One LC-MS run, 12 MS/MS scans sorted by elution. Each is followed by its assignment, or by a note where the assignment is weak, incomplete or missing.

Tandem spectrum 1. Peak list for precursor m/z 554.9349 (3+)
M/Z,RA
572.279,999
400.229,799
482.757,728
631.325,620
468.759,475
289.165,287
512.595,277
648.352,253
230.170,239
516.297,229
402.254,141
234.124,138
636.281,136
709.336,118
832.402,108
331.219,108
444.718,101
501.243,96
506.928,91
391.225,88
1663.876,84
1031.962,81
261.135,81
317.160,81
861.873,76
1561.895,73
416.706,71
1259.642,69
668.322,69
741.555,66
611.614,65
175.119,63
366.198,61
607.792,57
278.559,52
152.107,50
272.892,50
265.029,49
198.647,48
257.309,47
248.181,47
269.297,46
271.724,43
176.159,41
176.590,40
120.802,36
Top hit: unknown
Observed mass: 1661.783 Da

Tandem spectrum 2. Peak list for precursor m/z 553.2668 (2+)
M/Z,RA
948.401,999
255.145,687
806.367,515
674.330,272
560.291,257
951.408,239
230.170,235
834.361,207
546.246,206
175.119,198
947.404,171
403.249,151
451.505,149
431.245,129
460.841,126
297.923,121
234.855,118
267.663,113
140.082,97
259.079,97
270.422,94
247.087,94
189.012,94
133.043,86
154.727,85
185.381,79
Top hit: (tmt)-GGSEGGC(cam)PR [fairly high]
Explained intensity: 52% | Observed mass: 1104.519 Da
Explained peaks: 133.04 immonium C(cam), 175.12 y1, 230.17 whole tag, 255.15 y2-NH3, 403.25 a3, 431.25 b3, 546.25 y5, 560.29 b4, 674.33 b6, 806.37 a7, 834.36 b7

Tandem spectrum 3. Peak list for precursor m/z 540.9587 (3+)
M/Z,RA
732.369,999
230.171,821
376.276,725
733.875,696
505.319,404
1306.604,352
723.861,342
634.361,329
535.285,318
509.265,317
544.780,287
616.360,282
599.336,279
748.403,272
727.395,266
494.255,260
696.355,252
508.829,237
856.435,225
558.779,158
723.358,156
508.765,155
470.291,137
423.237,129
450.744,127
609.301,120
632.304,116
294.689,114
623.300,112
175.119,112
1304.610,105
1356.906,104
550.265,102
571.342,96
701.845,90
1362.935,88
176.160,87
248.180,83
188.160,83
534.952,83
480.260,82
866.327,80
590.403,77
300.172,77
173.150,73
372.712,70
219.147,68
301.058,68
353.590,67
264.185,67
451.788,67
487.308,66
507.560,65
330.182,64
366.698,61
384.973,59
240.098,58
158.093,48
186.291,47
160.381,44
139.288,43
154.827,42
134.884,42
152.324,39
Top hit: (tmt)-TREQENEEK(tmt) [fairly high]
Explained intensity: 43% | Observed mass: 1619.854 Da
Explained peaks: 230.17 whole tag, 300.17 b3-NH3²⁺, 372.71 b4²⁺, 376.28 y1, 470.29 b2-NH3, 487.31 y2-H2O, 494.26 b6²⁺, 505.32 y2, 534.95 p-H2O³⁺, 535.29 p-NH3³⁺, 550.27 b7-NH3²⁺, 558.78 b7²⁺, 599.34 b3-NH3, 616.36 b3, 623.30 b8²⁺, 634.36 y3, 727.40 b4-NH3, 748.40 y4, 856.44 b5-NH3

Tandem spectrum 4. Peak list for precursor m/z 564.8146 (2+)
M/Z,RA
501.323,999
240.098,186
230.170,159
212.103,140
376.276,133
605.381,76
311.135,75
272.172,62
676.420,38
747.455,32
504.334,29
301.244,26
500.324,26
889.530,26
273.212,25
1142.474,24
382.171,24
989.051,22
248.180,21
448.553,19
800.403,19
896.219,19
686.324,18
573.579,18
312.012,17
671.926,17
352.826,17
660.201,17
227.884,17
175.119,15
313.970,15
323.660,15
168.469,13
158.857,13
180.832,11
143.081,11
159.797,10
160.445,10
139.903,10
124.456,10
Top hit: not identified
Observed mass: 1127.615 Da

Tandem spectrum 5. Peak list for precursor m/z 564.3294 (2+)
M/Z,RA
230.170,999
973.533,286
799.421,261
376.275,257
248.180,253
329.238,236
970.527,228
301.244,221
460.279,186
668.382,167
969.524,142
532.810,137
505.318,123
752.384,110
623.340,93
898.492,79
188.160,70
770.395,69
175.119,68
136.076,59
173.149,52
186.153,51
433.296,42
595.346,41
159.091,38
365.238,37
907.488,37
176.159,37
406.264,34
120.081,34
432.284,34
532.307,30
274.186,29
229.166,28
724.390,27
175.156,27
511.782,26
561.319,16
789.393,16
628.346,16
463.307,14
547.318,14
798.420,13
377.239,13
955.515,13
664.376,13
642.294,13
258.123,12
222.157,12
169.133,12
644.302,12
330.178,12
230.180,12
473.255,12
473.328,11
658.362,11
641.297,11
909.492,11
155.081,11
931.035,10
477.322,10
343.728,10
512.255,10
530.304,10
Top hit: unidentified
Observed mass: 1126.644 Da

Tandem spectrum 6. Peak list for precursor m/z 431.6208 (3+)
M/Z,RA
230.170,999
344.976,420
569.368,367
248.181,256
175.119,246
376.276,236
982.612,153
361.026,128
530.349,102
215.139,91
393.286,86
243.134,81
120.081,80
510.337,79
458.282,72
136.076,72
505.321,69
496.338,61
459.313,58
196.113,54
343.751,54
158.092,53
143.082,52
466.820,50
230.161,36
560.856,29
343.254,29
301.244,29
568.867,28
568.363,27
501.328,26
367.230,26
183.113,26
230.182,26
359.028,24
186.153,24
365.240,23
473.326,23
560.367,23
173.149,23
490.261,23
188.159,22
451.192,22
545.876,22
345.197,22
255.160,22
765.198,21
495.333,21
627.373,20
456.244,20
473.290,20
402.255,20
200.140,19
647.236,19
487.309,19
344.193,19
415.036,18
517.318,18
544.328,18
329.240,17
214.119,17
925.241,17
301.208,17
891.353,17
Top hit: (tmt)-VK(tmt)VFSVR [fairly high]
Explained intensity: 36% | Observed mass: 1291.841 Da
Explained peaks: 120.08 immonium F, 158.09 y1-NH3, 175.12 y1, 230.17 whole tag, 301.24 a1, 329.24 b1, 343.75 b2²⁺, 344.19 y3-NH3, 393.29 b3²⁺, 466.82 b4²⁺, 501.33 b5-H2O²⁺, 510.34 b5²⁺

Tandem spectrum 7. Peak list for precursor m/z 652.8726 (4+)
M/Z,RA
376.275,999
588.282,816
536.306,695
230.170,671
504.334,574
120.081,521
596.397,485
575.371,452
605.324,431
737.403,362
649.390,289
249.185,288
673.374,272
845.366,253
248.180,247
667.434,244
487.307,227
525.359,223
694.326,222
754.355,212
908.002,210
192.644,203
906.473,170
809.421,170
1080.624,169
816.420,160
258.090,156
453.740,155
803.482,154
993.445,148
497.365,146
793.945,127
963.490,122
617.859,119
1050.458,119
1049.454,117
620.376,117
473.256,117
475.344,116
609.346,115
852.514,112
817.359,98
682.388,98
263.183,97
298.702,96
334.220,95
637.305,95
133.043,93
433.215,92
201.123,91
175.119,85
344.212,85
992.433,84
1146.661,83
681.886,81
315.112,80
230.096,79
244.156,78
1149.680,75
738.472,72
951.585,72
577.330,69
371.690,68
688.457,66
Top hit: unassigned
Observed mass: 2607.461 Da

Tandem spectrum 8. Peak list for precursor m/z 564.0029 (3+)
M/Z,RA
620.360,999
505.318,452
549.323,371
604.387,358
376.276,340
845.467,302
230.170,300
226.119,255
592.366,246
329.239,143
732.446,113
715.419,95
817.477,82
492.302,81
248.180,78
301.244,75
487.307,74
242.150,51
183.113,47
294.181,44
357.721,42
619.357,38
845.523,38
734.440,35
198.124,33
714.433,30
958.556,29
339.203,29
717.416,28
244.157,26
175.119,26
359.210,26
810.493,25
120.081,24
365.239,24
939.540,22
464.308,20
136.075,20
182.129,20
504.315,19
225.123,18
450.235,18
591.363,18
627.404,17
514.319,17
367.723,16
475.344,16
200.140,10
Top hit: (tmt)-VYGAPQLQVEK(tmt) [high]
Explained intensity: 90% | Observed mass: 1688.987 Da
Explained peaks: 136.08 immonium Y, 198.12 internal PQ-CO, 226.12 internal PQ, 230.17 whole tag, 242.15 internal QL, 244.16 y2-H2O²⁺, 294.18 y3-NH3²⁺, 301.24 a1, 329.24 b1, 339.20 internal PQL, 357.72 y4-H2O²⁺, 376.28 y1, 464.31 a2, 487.31 y2-H2O, 492.30 b2, 505.32 y2, 549.32 b3, 592.37 a4, 604.39 y3, 620.36 b4, 714.43 y4-H2O, 715.42 y4-NH3, 717.42 b5, 732.45 y4, 817.48 a6, 845.47 b6, 845.52 y5, 958.56 b7

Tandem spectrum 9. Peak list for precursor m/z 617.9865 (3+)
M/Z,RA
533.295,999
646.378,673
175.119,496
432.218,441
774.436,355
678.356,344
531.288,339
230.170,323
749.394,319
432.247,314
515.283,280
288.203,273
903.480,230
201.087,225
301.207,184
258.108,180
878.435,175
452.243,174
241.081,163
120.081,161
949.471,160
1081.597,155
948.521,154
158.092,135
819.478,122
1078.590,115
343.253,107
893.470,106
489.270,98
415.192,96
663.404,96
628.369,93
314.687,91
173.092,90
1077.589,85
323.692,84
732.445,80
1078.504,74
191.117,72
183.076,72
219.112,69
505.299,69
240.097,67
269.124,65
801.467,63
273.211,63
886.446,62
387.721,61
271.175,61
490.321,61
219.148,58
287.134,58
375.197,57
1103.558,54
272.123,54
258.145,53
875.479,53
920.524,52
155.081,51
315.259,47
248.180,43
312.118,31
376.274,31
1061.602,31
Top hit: (tmt)-AMTLQEAEAFVGAER [high]
Explained intensity: 73% | Observed mass: 1850.938 Da
Explained peaks: 120.08 immonium F, 158.09 y1-NH3, 173.09 internal EA-CO, 175.12 y1, 183.08 internal EA-H2O, 191.12 internal AF-CO, 201.09 internal EA, 219.11 internal AF, 230.17 whole tag, 240.10 internal QE-H2O, 258.11 internal QE, 272.12 internal AEA, 273.21 a1, 287.13 y2-NH3, 301.21 b1, 375.20 y3, 415.19 y4-NH3, 432.22 y4, 432.25 b2, 505.30 a3, 515.28 b3-H2O, 531.29 y5, 533.30 b3, 628.37 b4-H2O, 646.38 b4, 678.36 y6, 749.39 y7, 774.44 b5, 875.48 a6, 878.44 y8, 886.45 b6-NH3, 903.48 b6, 949.47 y9, 1103.56 b8

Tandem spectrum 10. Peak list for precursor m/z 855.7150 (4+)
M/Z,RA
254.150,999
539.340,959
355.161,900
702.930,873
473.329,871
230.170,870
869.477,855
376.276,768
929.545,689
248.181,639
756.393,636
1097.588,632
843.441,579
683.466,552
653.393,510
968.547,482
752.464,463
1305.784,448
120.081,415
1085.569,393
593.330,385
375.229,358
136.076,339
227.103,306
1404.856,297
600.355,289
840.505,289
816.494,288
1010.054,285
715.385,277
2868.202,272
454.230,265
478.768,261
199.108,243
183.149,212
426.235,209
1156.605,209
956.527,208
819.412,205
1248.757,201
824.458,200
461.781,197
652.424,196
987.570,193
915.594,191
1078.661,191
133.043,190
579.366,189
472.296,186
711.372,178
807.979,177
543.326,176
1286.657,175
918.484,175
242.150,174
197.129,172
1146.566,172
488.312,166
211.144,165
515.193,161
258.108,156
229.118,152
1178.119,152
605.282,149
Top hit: unassigned
Observed mass: 3418.831 Da

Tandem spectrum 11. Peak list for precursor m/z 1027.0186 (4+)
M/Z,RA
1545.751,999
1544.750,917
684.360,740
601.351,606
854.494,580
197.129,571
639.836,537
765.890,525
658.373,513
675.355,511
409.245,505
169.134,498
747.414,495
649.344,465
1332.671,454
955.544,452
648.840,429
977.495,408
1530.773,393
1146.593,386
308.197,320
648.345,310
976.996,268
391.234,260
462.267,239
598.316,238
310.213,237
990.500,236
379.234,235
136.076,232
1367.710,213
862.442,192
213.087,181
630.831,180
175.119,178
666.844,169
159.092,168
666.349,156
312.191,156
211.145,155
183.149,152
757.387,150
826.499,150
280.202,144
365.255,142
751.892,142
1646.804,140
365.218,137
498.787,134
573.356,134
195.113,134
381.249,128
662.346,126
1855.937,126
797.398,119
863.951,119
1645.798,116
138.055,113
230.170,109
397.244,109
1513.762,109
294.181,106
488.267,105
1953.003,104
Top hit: none found
Observed mass: 4104.045 Da

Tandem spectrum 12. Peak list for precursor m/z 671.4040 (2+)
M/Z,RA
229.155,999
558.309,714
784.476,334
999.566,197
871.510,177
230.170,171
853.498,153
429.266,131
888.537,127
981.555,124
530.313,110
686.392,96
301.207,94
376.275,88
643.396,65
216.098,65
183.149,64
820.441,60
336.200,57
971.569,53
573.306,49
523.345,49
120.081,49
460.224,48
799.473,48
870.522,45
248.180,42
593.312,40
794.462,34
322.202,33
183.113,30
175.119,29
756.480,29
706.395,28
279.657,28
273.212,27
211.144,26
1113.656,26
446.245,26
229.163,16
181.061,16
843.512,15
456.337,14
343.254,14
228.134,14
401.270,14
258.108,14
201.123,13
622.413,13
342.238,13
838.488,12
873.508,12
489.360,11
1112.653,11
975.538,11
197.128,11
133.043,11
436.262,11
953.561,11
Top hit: none found
Observed mass: 1340.793 Da

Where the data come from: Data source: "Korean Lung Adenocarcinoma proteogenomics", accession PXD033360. Taxonomy: Homo sapiens. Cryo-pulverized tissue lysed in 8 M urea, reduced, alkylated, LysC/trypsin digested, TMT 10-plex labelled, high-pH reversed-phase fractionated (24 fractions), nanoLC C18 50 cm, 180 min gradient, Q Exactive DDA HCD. Sample conditions: material: lung tissue; clinical group: never-smoker lung adenocarcinoma without EGFR or ALK alteration; extract: tryptic peptides, high-pH reversed-phase fraction, global proteome; fraction: 8. Protein digestion was performed with trypsin. The instrument in this experiment was Q Exactive; ions were fragmented by HCD.